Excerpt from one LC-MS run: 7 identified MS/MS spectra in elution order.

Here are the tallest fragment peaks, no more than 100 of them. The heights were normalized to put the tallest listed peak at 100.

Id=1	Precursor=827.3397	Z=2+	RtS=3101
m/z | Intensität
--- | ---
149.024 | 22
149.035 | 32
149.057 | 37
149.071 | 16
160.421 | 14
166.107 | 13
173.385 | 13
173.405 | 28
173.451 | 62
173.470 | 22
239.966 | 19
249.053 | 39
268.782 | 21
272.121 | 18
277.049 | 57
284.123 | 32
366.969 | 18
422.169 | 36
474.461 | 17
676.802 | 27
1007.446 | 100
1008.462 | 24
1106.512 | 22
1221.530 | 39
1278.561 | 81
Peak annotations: 422.169 -> y3, 1007.446 -> y8, 1106.512 -> y9, 1221.530 -> y10, 1278.561 -> y11, 277.049 -> b2, 249.053 -> a2
Possible identities:
  DC[Carboxymethyl]VGDVTENQIC[Carboxymethyl]NK [90%]
Modifications: carboxymethylation on C2 and carboxymethylation on C12
Neutral mass: 1652.665 Da

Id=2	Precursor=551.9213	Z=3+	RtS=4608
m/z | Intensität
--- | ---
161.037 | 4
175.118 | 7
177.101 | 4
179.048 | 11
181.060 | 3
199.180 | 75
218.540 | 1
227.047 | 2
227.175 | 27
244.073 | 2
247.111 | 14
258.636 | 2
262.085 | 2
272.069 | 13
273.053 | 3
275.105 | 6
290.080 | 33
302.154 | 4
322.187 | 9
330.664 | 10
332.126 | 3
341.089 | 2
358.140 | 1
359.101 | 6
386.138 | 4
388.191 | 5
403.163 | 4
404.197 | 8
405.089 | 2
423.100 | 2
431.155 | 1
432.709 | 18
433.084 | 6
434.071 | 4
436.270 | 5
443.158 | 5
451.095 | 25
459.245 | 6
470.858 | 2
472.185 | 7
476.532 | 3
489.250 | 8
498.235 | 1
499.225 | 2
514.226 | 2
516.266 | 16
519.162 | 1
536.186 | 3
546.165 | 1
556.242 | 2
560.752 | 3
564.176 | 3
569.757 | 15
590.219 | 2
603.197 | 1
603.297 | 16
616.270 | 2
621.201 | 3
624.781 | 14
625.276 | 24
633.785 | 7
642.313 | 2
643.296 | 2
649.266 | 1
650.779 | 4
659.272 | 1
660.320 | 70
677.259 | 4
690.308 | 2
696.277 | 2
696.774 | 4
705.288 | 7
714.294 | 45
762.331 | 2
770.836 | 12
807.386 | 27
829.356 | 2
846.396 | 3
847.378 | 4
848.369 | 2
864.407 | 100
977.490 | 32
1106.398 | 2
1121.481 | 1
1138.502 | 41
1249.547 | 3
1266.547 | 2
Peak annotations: 175.118 -> y1, 322.187 -> y2, 459.245 -> y3, 516.266 -> y4, 258.636 -> y4(2+), 603.297 -> y5, 302.154 -> y5(2+), 660.320 -> y6, 330.664 -> y6(2+), 807.386 -> y7, 404.197 -> y7(2+), 864.407 -> y8, 432.709 -> y8(2+), 977.490 -> y9, 489.250 -> y9(2+), 569.757 -> y10(2+), 633.785 -> y11(2+), 714.294 -> y12(2+), 476.532 -> y12(3+), 770.836 -> y13(2+), 514.226 -> y13(3+), 227.175 -> b2, 388.191 -> b3, 677.259 -> b5, 642.313 -> y6-H2O, 643.296 -> y6-NH3, 846.396 -> y8-H2O, 560.752 -> y10-H2O(2+), 1249.547 -> y11-NH3, 624.781 -> y11-H2O(2+), 625.276 -> y11-NH3(2+), 705.288 -> y12-H2O(2+), 498.235 -> b4-H2O, 499.225 -> b4-NH3, 829.356 -> b7-H2O, 199.180 -> a2, 649.266 -> a5, 247.111 -> internal LC[Carboxymethyl]-CO, 262.085 -> internal C[Carboxymethyl]Q-CO, 275.105 -> internal LC[Carboxymethyl], 290.080 -> internal C[Carboxymethyl]Q, 332.126 -> internal C[Carboxymethyl]LG, 403.163 -> internal LC[Carboxymethyl]Q, 451.095 -> internal C[Carboxymethyl]QC[Carboxymethyl], 564.176 -> internal LC[Carboxymethyl]QC[Carboxymethyl]
Possible identities:
  LLC[Carboxymethyl]QC[Carboxymethyl]LGFGSGHFR [99%]
Modifications: carboxymethylation on C3 and carboxymethylation on C5
Neutral mass: 1652.742 Da

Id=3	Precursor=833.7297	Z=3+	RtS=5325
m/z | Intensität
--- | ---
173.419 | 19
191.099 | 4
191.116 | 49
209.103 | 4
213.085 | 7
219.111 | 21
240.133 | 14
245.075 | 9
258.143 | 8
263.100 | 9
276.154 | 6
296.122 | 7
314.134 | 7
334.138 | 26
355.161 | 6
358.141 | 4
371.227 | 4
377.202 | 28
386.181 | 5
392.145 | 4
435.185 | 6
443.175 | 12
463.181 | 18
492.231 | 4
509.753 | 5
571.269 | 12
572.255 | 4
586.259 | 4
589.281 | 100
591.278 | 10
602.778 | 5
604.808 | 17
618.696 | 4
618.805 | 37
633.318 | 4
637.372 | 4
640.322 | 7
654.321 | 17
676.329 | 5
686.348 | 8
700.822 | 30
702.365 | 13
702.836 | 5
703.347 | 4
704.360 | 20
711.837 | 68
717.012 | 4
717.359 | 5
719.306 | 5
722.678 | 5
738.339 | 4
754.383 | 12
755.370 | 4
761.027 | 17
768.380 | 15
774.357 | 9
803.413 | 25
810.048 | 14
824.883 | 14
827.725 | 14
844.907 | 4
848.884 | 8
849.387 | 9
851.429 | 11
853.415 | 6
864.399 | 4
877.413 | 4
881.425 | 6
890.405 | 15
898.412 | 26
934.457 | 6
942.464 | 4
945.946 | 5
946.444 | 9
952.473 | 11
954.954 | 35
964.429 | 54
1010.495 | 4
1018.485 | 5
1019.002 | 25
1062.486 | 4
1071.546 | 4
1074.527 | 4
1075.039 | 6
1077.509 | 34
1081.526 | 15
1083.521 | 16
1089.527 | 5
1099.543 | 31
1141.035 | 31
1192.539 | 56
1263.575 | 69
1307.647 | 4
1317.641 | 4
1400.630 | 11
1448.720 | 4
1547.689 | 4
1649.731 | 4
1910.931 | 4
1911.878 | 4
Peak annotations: 276.154 -> y2, 377.202 -> y3, 492.231 -> y4, 589.281 -> y5, 702.365 -> y6, 803.413 -> y7, 964.429 -> y8, 1077.509 -> y9, 1192.539 -> y10, 1263.575 -> y11, 1400.630 -> y12, 700.822 -> y12(2+), 1547.689 -> y13, 774.357 -> y13(2+), 824.883 -> y14(2+), 898.412 -> y15(2+), 954.954 -> y16(2+), 1019.002 -> y17(2+), 1083.521 -> y18(2+), 1141.035 -> y19(2+), 761.027 -> y19(3+), 810.048 -> y20(3+), 219.111 -> b2, 334.138 -> b3, 463.181 -> b4, 591.278 -> b5, 704.360 -> b6, 851.429 -> b7, 952.473 -> b8, 1099.543 -> b9, 618.805 -> b10(2+), 1307.647 -> b11, 654.321 -> b11(2+), 711.837 -> b12(2+), 768.380 -> b13(2+), 848.884 -> b14(2+), 258.143 -> y2-H2O, 571.269 -> y5-H2O, 572.255 -> y5-NH3, 945.946 -> y16-H2O(2+), 946.444 -> y16-NH3(2+), 1010.495 -> y17-NH3(2+), 1074.527 -> y18-H2O(2+), 686.348 -> b6-H2O, 934.457 -> b8-H2O, 1081.526 -> b9-H2O, 702.836 -> b12-H2O(2+), 890.405 -> b15-H2O(2+), 191.116 -> a2, 435.185 -> a4, 1071.546 -> a9, 827.725 -> precursor-H2O(3+), 209.103 -> internal HA, 213.085 -> internal PD, 245.075 -> internal DE, 263.100 -> internal FD, 296.122 -> internal PDT-H2O, 314.134 -> internal PDT, 371.227 -> internal EKL, 386.181 -> internal TFH, 392.145 -> internal FDE, 443.175 -> internal PDTE, 849.387 -> b14(2+)+i
Possible identities:
  AFDEKLFTFHADIC[Carboxymethyl]TLPDTEK [99%]
Modifications: carboxymethylation on C14
Neutral mass: 2498.167 Da

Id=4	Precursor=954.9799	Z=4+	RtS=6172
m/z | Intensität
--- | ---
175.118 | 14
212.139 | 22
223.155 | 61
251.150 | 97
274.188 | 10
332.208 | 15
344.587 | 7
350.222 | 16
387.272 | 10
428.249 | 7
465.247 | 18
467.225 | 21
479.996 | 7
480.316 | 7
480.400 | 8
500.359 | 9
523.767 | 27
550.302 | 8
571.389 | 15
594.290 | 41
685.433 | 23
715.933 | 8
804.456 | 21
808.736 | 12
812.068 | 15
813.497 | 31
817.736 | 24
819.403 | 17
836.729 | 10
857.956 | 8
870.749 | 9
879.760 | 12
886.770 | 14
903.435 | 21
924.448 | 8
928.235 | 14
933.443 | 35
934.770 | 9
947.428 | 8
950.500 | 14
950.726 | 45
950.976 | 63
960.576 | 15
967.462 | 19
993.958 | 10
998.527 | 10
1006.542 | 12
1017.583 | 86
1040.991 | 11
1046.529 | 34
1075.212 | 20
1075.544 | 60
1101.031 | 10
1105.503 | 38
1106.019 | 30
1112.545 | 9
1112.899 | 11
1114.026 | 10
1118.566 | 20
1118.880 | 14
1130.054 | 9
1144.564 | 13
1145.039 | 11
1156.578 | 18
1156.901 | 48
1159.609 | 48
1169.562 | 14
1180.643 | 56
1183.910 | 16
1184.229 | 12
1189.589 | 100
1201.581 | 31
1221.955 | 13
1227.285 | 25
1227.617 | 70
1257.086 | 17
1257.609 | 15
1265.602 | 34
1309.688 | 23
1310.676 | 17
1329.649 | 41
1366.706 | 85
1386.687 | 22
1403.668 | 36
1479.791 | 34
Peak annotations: 175.118 -> y1, 274.188 -> y2, 387.272 -> y3, 500.359 -> y4, 571.389 -> y5, 685.433 -> y6, 813.497 -> y7, 960.576 -> y8, 1017.583 -> y9, 1180.643 -> y10, 1309.688 -> y11, 1366.706 -> y12, 1479.791 -> y13, 804.456 -> y14(2+), 1006.542 -> y17(2+), 1144.564 -> y19(2+), 1201.581 -> y20(2+), 1265.602 -> y21(2+), 1329.649 -> y22(2+), 886.770 -> y22(3+), 924.448 -> y23(3+), 1075.212 -> y27(3+), 1156.578 -> y29(3+), 1189.589 -> y30(3+), 1227.285 -> y31(3+), 251.150 -> b2, 350.222 -> b3, 465.247 -> b4, 594.290 -> b5, 819.403 -> b7, 933.443 -> b8, 467.225 -> b8(2+), 1046.529 -> b9, 523.767 -> b9(2+), 1159.609 -> b10, 903.435 -> b15(2+), 967.462 -> b16(2+), 1040.991 -> b17(2+), 1105.503 -> b18(2+), 1169.562 -> b19(2+), 817.736 -> b20(3+), 836.729 -> b21(3+), 879.760 -> b22(3+), 1257.086 -> y21-NH3(2+), 332.208 -> b3-H2O, 223.155 -> a2, 950.726 -> precursor-NH3(4+), 428.249 -> internal EKLG, 950.976 -> precursor-NH3(4+)+i, 1075.544 -> y27(3+)+i, 1227.617 -> y31(3+)+i
Possible identities:
  HLVDEPQNLIKQNC[Carboxymethyl]DQFEKLGEYGFQNALIVR [99%]
Modifications: carboxymethylation on C14
Neutral mass: 3815.890 Da

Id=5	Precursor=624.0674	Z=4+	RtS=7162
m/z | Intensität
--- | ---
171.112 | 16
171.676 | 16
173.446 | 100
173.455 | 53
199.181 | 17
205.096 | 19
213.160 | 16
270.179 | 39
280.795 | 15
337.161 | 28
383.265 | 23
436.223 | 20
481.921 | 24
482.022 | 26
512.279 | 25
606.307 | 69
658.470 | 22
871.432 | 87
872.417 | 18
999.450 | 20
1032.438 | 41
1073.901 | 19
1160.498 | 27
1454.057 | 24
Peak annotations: 512.279 -> y4, 871.432 -> y7, 436.223 -> y7(2+), 1032.438 -> y8, 1160.498 -> y9, 999.450 -> y16(2+), 171.112 -> b2, 270.179 -> b3, 383.265 -> b4
Possible identities:
  GLVLIAFSQYLQQC[Carboxymethyl]PFDEHVK [90%]
Modifications: carboxymethylation on C14
Neutral mass: 2492.240 Da

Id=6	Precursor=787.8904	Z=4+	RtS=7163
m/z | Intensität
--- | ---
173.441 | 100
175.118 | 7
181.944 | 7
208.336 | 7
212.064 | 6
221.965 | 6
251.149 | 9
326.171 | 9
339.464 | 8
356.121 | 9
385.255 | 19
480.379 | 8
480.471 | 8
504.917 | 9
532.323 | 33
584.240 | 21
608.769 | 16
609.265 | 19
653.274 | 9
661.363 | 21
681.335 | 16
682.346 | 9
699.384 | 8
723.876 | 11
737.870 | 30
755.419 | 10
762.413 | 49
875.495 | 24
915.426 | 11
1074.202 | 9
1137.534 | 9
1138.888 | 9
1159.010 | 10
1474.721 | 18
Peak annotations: 175.118 -> y1, 385.255 -> y3, 532.323 -> y4, 661.363 -> y5, 762.413 -> y6, 875.495 -> y7, 251.149 -> b2, 681.335 -> b11(2+), 1474.721 -> b12, 737.870 -> b12(2+), 915.426 -> b15(2+), 1137.534 -> b19(2+), 584.240 -> internal PPC[Carboxymethyl]LD
Possible identities:
  LHLDYIGPC[Carboxymethyl]KYIPPC[Carboxymethyl]LDSELTEFPLR [90%]
Modifications: carboxymethylation on C9 and carboxymethylation on C15
Neutral mass: 3147.532 Da

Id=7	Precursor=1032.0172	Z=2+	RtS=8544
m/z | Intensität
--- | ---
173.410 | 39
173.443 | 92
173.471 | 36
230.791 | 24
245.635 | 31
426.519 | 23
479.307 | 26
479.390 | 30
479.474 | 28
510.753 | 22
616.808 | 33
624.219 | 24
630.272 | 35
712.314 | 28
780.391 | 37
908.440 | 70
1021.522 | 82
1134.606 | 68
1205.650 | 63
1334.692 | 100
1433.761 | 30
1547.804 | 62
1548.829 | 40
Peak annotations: 780.391 -> y6, 908.440 -> y7, 1021.522 -> y8, 1134.606 -> y9, 1205.650 -> y10, 1334.692 -> y11, 1433.761 -> y12, 1547.804 -> y13, 630.272 -> b6, 712.314 -> b7-NH3
Possible identities:
  SDLEANVEALIQETDFLR [90%]
Modifications: none
Neutral mass: 2062.020 Da

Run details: Derived from Homo sapiens. The study tests whether conditioned medium from human adipose-derived mesenchymal stromal cells promotes fibrosis resolution in vitro, and whether cytokine priming of the cells enhances this effect. The secreted proteome of resting and cytokine-primed stromal cell conditioned medium from four donors was profiled by label-free LC-MS/MS. Conditions of this sample: strain: adipose-derived mesenchymal stromal cells; material: conditioned medium; treatment: none (resting); extract: proteins retained on 3 kDa filter. Protein digestion was performed with trypsin. Acquisition instrument: Orbitrap Fusion.